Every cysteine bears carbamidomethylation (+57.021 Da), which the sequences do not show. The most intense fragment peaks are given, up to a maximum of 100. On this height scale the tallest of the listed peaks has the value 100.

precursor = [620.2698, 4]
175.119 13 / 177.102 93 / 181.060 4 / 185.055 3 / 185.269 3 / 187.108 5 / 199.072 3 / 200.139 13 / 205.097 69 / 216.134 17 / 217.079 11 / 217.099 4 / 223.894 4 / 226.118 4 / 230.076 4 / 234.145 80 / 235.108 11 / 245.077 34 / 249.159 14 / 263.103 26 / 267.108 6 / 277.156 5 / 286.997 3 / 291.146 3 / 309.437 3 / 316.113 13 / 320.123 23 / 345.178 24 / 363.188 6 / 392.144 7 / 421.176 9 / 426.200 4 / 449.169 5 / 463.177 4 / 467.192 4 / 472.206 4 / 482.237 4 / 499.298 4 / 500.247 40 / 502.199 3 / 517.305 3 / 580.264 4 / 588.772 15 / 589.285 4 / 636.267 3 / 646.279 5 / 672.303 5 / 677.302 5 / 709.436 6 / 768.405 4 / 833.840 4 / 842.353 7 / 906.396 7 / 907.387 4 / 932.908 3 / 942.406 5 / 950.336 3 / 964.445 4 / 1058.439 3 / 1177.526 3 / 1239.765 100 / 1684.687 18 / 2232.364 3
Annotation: 177.102 = a2, 200.139 = internal AK, 205.097 = b2, 216.134 = y2-H2O, 230.076 = internal DN, 234.145 = y2, 235.108 = internal AY, 245.077 = internal DE, 263.103 = internal FD, 267.108 = internal HE, 316.113 = internal DEA, 320.123 = internal GFD, 345.178 = y3-H2O, 363.188 = y3, 392.144 = internal FDE, 449.169 = internal GFDE, 467.192 = b4, 482.237 = y4-H2O, 500.247 = y4, 580.264 = y10-NH3²⁺, 588.772 = y10²⁺, 646.279 = y11²⁺, 672.303 = y6, 833.840 = y14-NH3²⁺, 842.353 = y14²⁺, 906.396 = y15²⁺, 932.908 = y16-H2O²⁺, 1058.439 = b18²⁺
Candidate: FGFDEAKDNYDNAYRGDHESK
Posterior probability: 0.99
Could also be: none in contention
Cleavages seen: 10 of 20
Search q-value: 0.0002
Observed mass: 2477.050 Da
Order not fixed by the main ion series: F1-G2, F3-D4, E5-A6, D8-Y10, N12-R15, G16-D17, S20-K21

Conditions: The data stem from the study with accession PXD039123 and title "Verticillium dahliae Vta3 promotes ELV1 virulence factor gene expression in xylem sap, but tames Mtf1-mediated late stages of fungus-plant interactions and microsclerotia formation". The sample material stems from Verticillium dahliae JR2. Mycelium grown 5 days in potato dextrose medium; protein extraction, GFP-Trap agarose pull-down, chloroform-methanol extraction, trypsin digest with RapiGest, StageTip cleanup; nanoLC-MS/MS on Q Exactive HF (HCD), MaxQuant/Perseus label-free analysis. Experimental condition: strain: JR2; material: mycelium; medium: potato dextrose medium; time: 5 days growth; extract: GFP-Trap pull-down eluate. The proteins had been digested by trypsin. Acquisition instrument: Q Exactive HF. Fragments with a clear isotope pattern were recalculated as singly charged ions.